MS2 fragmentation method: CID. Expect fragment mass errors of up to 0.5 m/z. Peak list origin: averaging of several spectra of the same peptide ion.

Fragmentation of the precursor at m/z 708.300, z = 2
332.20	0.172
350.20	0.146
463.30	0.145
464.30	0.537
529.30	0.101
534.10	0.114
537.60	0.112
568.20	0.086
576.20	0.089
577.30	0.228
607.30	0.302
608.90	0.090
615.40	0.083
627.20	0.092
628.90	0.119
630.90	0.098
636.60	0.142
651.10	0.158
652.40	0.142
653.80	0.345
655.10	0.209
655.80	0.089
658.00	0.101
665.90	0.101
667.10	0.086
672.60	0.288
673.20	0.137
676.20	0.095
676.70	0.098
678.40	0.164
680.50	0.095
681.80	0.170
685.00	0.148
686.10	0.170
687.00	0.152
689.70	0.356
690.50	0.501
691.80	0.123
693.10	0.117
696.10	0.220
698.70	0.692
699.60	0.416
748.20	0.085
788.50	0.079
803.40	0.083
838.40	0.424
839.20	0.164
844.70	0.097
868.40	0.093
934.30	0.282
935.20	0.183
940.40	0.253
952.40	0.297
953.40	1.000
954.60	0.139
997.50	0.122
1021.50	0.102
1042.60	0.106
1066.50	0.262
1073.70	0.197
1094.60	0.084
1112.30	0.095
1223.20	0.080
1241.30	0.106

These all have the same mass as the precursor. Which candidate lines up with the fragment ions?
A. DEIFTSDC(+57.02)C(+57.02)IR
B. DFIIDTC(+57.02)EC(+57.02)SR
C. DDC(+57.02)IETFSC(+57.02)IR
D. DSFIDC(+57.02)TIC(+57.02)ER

It is D, DSFIDC(+57.02)TIC(+57.02)ER. Matches among the b and y ions: 4 for A, 4 for B, 2 for C and 14 for D.

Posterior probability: 99%
Matched peaks:
mz,ion
332.20,b(3)-H2O+
350.20,b(3)+
463.30,b(4)+
464.30,y(3)+
577.30,y(4)+
607.30,y(9)++
678.40,y(5)+
838.40,y(6)+
952.40,b(8)+
953.40,y(7)+
954.60,y(7)+ 13C
1066.50,y(8)+